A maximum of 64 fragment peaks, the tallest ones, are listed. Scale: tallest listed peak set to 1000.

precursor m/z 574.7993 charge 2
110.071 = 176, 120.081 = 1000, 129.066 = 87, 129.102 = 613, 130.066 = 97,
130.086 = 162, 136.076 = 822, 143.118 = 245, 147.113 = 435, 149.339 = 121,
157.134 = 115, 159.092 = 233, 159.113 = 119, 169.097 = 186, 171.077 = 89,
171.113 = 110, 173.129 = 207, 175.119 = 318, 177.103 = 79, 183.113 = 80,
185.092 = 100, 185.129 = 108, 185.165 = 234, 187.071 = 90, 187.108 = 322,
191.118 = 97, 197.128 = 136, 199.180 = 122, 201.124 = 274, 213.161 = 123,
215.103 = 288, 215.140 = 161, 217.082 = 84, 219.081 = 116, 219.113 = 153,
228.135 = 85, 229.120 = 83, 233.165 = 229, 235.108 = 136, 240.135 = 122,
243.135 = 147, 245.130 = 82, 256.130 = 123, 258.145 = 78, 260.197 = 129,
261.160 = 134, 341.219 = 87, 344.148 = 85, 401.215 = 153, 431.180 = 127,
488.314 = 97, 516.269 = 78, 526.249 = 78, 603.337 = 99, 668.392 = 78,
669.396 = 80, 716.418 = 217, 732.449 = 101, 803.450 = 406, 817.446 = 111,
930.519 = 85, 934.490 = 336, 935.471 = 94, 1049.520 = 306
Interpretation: VDMSLDDIIK (99%)
PTMs: none
Molecular formula: C49H85N11O18S
Theoretical neutral mass: 1147.5795 Da
Explained intensity: 31%
Bonds covered: 8 of 9
Precursor neutral mass: 1147.584 Da
Order not fixed by the main ion series: D7-I8
Ions assigned:
110.071 = 176 unknown, 120.081 = 1000 unknown, 129.066 = 87 unknown, 129.102 = 613 y1-H2O, 130.066 = 97 unknown,
130.086 = 162 y1-NH3, 136.076 = 822 unknown, 143.118 = 245 unknown, 147.113 = 435 y1, 149.339 = 121 unknown,
157.134 = 115 unknown, 159.092 = 233 unknown, 159.113 = 119 unknown, 169.097 = 186 unknown, 171.077 = 89 unknown,
171.113 = 110 unknown, 173.129 = 207 unknown, 175.119 = 318 unknown, 177.103 = 79 unknown, 183.113 = 80 unknown,
185.092 = 100 unknown, 185.129 = 108 unknown, 185.165 = 234 unknown, 187.071 = 90 unknown, 187.108 = 322 a2,
191.118 = 97 unknown, 197.128 = 136 unknown, 199.180 = 122 unknown, 201.124 = 274 unknown, 213.161 = 123 unknown,
215.103 = 288 b2, 215.140 = 161 unknown, 217.082 = 84 unknown, 219.081 = 116 unknown, 219.113 = 153 unknown,
228.135 = 85 unknown, 229.120 = 83 unknown, 233.165 = 229 unknown, 235.108 = 136 unknown, 240.135 = 122 unknown,
243.135 = 147 unknown, 245.130 = 82 unknown, 256.130 = 123 unknown, 258.145 = 78 unknown, 260.197 = 129 y2,
261.160 = 134 unknown, 341.219 = 87 unknown, 344.148 = 85 internal-LDD, 401.215 = 153 unknown, 431.180 = 127 internal-SLDD,
488.314 = 97 y4, 516.269 = 78 unknown, 526.249 = 78 unknown, 603.337 = 99 y5, 668.392 = 78 unknown,
669.396 = 80 unknown, 716.418 = 217 y6, 732.449 = 101 unknown, 803.450 = 406 y7, 817.446 = 111 unknown,
930.519 = 85 unknown, 934.490 = 336 y8, 935.471 = 94 unknown, 1049.520 = 306 y9

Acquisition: The sample: organism: Pseudodiploria clivosa; material: coral nubbin (tissue with skeleton). Peptides were produced with trypsin as the protease. The instrument in this experiment was Orbitrap Fusion Lumos.